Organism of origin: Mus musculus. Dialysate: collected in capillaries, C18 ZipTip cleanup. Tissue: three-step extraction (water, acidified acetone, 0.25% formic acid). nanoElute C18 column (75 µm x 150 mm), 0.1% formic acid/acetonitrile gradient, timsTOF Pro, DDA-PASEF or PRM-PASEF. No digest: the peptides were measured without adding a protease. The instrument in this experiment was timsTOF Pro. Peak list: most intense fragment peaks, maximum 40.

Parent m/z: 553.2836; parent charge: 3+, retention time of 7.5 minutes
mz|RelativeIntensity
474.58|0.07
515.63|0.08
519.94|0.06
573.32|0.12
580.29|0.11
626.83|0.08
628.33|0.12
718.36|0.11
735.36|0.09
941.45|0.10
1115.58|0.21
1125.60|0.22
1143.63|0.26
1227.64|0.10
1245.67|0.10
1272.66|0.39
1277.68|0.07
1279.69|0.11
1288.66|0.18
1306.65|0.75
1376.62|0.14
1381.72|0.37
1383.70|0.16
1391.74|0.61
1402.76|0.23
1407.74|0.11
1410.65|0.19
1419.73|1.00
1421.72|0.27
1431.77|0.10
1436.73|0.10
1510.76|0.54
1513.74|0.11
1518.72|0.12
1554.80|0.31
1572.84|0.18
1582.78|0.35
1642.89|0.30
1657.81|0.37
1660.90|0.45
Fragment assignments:
mz,ion
626.83,y10(2+)
1381.72,y11 +E
1510.76,y12 +E
1306.65,b10
1419.73,b11 +I
1582.78,b12 +Y
1288.66,b10-H2O
1391.74,a11
1554.80,a12
1657.81,precursor
Peptide call: FEEMKRKKNDIYG - high, 90%
Mods: none | Formula: C73H116N20O22S | Precursor error: -0.2 ppm | Share of listed intensity explained: 49% | Bond coverage: 6 of 12 | Taxon: Mus musculus | Neutral mass: 1656.829 Da | Residues whose order the peaks leave open: M4-D10